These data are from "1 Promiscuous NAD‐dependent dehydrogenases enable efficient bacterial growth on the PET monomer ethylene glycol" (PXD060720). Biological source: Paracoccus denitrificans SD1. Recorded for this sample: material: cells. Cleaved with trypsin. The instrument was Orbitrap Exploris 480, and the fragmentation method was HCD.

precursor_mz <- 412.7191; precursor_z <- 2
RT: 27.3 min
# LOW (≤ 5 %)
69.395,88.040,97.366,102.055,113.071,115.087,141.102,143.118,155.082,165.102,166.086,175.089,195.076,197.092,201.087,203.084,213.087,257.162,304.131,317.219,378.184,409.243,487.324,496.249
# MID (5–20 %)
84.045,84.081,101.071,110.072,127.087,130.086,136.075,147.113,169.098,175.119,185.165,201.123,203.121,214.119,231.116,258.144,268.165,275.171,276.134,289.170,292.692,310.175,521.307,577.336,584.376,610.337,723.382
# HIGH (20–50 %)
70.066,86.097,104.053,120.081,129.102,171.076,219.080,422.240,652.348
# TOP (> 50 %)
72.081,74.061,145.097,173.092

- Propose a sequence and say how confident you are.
  TAMVFQK
Confidence: high
Competing matches: none found

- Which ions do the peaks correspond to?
  a2 (145.10), imm V (72.08), b2 (173.09), a1 (74.06), imm M (104.05), y5 (652.35), y3 (422.24), imm F (120.08), y1-H2O (129.10), imm Q (101.07), y4 (521.31), y1 (147.11), imm Q-NH3 (84.05), y2 (275.17), imm K-NH3 (84.08), y2-NH3 (258.14), a3 (276.13), internal MV (231.12), internal MV-CO (203.12), y6 (723.38), y1-NH3 (130.09), b3 (304.13), y2-H2O (257.16), internal AM-CO (175.09), internal AM (203.08), b2-H2O (155.08), internal MVF (378.18)

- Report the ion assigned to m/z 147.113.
  You are looking at y1 at m/z 147.113, which corresponds to the last residue (K), charge 1+.

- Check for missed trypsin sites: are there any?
  Zero.